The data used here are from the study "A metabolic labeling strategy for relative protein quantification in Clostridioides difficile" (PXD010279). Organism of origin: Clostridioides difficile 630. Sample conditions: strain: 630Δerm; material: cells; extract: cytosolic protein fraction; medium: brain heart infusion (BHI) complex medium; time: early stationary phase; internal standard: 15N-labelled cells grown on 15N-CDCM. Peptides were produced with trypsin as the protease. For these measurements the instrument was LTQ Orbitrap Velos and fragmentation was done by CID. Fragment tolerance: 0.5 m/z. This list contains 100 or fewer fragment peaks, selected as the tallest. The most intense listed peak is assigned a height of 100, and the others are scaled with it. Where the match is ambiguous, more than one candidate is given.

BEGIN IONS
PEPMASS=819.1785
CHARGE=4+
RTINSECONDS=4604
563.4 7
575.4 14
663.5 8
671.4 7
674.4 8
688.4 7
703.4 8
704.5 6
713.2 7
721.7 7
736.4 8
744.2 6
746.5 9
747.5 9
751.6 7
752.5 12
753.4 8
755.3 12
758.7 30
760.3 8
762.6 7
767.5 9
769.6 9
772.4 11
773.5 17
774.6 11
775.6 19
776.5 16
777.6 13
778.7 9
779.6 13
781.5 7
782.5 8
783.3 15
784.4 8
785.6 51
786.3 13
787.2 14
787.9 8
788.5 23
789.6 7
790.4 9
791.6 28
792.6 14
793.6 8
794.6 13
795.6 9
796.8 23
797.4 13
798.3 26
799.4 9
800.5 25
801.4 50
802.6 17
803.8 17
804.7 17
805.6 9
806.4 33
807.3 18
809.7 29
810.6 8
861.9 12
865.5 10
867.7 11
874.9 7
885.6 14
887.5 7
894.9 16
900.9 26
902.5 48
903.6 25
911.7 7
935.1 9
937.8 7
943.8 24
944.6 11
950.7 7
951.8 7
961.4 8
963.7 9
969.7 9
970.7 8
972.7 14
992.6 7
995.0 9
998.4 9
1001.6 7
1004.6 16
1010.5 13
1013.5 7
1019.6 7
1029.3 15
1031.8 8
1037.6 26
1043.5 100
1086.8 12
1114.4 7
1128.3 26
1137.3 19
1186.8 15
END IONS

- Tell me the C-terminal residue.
  It is lysine (K).

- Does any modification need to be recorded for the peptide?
  Yes, list oxidation on M14.

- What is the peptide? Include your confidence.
  EQVIIENKKENEVM[+15.9949]SVGLDTVNNVESLVK
Assignment confidence: 99%

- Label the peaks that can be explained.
  y5+ 575.4 | y6+ 674.4 | y7+ 788.5 | y8+ 902.5 | y9+ 1001.6 | b18++ 1029.3 | b19++ 1086.8 | b20++ 1137.3 | b21++ 1186.8 | b28+++ 1043.5 | b17++ or b26+++ 972.7 | y7+ 13C 789.6 | y8+ 13C 903.6

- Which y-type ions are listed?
  y5, y6, y7, y8 and y9.

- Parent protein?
  Aldehyde-alcohol dehydrogenase (adhE_1, A0AB74Q8D4), residues 5 to 33; it is shared, with other genes numbering 2.

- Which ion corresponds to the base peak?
  m/z 1043.5 is due to b28+++, that is, the first 28 residues (EQVIIENKKENEVMSVGLDTVNNVESLV), charge 3+.

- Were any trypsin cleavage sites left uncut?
  The peptide has 2, after K8 and K9.